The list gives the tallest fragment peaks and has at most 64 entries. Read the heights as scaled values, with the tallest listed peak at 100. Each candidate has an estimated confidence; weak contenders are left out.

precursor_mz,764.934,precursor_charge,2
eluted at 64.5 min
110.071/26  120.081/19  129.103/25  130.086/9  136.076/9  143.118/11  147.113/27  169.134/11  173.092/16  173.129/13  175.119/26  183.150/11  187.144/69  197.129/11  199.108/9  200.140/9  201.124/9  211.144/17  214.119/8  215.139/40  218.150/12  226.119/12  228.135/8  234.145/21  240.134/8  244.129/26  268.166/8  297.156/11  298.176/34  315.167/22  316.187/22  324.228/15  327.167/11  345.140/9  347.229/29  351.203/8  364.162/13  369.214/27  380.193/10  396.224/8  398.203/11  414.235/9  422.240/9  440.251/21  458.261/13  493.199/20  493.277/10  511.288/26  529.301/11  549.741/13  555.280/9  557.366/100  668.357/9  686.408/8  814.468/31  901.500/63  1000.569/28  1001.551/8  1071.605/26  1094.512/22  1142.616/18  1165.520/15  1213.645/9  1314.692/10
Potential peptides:
* TLTAAAVSGAQ[Deamidated]PILSK (prob. 0.99)
Modifications: deamidation on Q11 | Backbone bonds with an ion: 11 of 15 | From protein: Perilipin-3 (PLIN3, O60664) | Protein positions: 69-84 | Species: Homo sapiens
Fragment ions: 557.366 (y(5)), 187.144 (a(2)), 901.500 (y(9)), 215.139 (b(2)), 298.176 (b(3)-H2O), 814.468 (y(8)), 347.229 (y(3)), 1000.569 (y(10)), 147.113 (y(1)), 369.214 (b(4)-H2O), 244.129 (internal-TAA), 1071.605 (y(11)), 511.288 (b(6)-H2O), 129.103 (y(1)-H2O), 316.187 (b(3)), 315.167 (internal-TAAA), 234.145 (y(2)), 440.251 (b(5)-H2O), 211.144 (internal-PI), 173.092 (internal-TA), 324.228 (internal-PIL), 458.261 (b(5)), 173.129 (internal-LS-CO), 226.119 (internal-TAA-H2O), 529.301 (b(6)), 197.129 (b(2)-H2O), 183.150 (internal-PI-CO), 201.124 (internal-LS), 345.140 (internal-SGAQ[Deamidated]), 130.086 (y(1)-NH3), 686.408 (y(6)), 214.119 (internal-AAA)

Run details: The specimen is from Homo sapiens. Sample conditions: clinical group: histologically normal; time: fetal; material: placenta; extract: basic reversed-phase peptide fractionation; method: basic reversed-phase fractionation, LTQ Orbitrap Elite; fraction: 19. Digestion of the proteins employed trypsin. Fragmentation type: HCD.